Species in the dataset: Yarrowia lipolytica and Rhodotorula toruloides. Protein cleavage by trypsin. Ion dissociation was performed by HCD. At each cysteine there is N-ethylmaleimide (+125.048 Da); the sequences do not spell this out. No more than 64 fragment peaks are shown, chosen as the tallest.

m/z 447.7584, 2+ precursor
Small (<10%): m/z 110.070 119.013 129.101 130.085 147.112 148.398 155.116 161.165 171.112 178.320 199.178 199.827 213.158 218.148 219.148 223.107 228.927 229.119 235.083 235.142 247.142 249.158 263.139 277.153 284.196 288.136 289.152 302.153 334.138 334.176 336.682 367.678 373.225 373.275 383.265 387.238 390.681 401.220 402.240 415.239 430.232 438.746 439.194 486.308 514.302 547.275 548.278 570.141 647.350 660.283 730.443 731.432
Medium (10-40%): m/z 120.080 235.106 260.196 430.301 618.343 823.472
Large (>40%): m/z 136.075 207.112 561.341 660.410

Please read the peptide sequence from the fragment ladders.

Converting the precursor at m/z 447.7584 (2+) to neutral mass gives 893.502 Da.

y ions read from the C-terminal end; the starting point is water plus a proton (19.018):
y1 147.112: +128.094 = K
y2 260.196: +113.084 = L/I
y3 373.275: +113.079 = L/I
y4 430.301: +57.026 = G
y5 561.341: +131.040 = M
y6 660.410: +99.069 = V
y7 823.472: +163.062 = Y
The whole peptide (MH+) lies 71.04 above the last y ion, matching A

Beginning at a proton (1.007), read the b ions from the N-terminus:
b2 235.106: +234.099 = a mass that would fit A + Y, or F + S, or H + P
b3 334.176: +99.070 = V

Answer: the peptide is AYVMGLIK, with calculated mass 893.504 Da. The steps do not tell L from I, so the letters chosen there are not shown by the ladders.

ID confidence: secure, 99%
Peak labels: y1 (147.112) | y2 (260.196) | y3 (373.275) | y4 (430.301) | y5 (561.341) | y6 (660.410) | y7 (823.472) | b2 (235.106) | b3 (334.176) | y1-H2O (129.101) | y1-NH3 (130.085) | a2 (207.112) | internal GL (171.112) | internal YV-CO (235.142) | internal YV (263.139) | internal GLI (284.196) | internal VMG (288.136) | internal MGL (302.153) | internal VMGL (401.220) | internal MGLI (415.239) | Imm-Y (136.075)